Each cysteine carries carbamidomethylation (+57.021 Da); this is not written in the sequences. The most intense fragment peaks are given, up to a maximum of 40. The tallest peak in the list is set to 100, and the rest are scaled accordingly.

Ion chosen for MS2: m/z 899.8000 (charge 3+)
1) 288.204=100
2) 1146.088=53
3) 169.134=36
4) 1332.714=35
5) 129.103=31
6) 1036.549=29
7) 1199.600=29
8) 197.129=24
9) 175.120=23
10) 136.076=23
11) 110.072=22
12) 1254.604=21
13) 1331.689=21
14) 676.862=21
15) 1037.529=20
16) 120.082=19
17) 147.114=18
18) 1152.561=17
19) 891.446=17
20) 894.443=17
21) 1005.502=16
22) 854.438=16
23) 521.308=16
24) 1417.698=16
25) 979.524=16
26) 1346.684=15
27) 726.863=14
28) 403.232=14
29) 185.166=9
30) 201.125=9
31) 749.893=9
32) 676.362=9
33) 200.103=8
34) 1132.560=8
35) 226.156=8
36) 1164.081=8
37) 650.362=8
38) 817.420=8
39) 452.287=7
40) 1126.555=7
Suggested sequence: IVDGSRFTEFKAFYGDTLVTGFAR, probability 90%
Modified residues: none
Chemical formula: C125H185N31O36
Calculated monoisotopic mass: 2696.3599 Da
Mass error: +6.8 ppm
Explained intensity: 30%
Protein's organism: Homo sapiens
Fragment ions: immonium F 120.082, immonium Y 136.076, y1 175.120, a2 185.166, y6 650.362, b12++ 676.362, b13++ 749.893, y9 979.524, b9 1005.502, y10 1036.549, b10 1152.561, y11 1199.600, y12 1346.684, y13 1417.698

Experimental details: The sample is from Homo sapiens. Cleavage enzyme: trypsin. The fragmentation method was HCD.